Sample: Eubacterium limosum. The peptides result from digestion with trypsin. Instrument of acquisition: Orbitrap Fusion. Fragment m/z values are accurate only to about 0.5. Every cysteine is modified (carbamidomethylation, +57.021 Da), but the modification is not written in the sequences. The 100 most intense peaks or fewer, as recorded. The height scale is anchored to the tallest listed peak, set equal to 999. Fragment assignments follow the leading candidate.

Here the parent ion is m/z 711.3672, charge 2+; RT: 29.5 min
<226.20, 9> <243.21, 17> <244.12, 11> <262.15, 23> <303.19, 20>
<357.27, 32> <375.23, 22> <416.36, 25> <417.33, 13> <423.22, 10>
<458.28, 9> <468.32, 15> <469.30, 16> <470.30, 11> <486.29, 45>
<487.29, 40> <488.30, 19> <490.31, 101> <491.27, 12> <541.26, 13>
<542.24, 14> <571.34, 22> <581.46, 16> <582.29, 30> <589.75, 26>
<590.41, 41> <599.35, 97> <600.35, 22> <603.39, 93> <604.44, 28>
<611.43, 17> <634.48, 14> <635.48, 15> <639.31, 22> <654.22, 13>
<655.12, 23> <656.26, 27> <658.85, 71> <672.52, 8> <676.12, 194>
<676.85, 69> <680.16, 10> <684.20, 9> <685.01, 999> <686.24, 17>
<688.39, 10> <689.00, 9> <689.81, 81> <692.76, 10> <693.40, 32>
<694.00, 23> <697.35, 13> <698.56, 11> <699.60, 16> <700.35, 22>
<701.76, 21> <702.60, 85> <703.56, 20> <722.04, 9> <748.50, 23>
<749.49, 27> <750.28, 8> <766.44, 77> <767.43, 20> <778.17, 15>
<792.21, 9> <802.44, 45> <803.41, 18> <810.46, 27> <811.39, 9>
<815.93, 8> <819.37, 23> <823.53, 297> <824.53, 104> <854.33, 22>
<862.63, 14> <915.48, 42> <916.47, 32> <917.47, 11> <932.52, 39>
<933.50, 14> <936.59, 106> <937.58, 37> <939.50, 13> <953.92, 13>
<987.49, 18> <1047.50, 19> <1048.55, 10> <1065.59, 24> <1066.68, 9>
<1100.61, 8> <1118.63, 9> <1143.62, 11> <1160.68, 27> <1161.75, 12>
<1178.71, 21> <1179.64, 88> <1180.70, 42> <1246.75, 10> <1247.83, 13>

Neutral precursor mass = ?
The neutral mass is 1420.720 Da, from (m/z − 1.00728) × 2.

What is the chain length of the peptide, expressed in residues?
Residues: 12.

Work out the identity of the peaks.
y2 +SR = 262.15, y3 +I = 375.23, y4 +D = 490.31, y5 +I = 603.39, y6 +Y = 766.44, y7 +G = 823.53, y8 +L = 936.59, y9 +E = 1065.59, y10 +N = 1179.64, y10(2+) = 590.41, b4 = 486.29, b5 +L = 599.35, b6 +G = 656.26, b7 +Y = 819.37, b8 +I = 932.52, b10 +DI = 1160.68, y6-H2O = 748.50, y6-NH3 = 749.49, b5-NH3 = 582.29, b6-NH3 = 639.31, b7-NH3 = 802.44, b8-NH3 = 915.48, a5 = 571.34, p-H2O(2+) = 702.60, y4 M+1 = 491.27, b5 M+1 = 600.35, y5 M+1 = 604.44, y6 M+1 = 767.43, b7-NH3 M+1 = 803.41, y7 M+1 = 824.53, b8 M+1 = 933.50, y8 M+1 = 937.58, y9 M+1 = 1066.68, b10 M+1 = 1161.75, y10 M+1 = 1180.70

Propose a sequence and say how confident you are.
IENELGYIDISR, 0.99

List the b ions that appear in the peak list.
b4, b5, b6, b7, b8 and b10.

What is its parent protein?
Alkaline-shock protein (B2M23_10070, A0AAC9W3B1), residues 3 to 14.

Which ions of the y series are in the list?
y2, y3, y4, y5, y6, y7, y8, y9 and y10.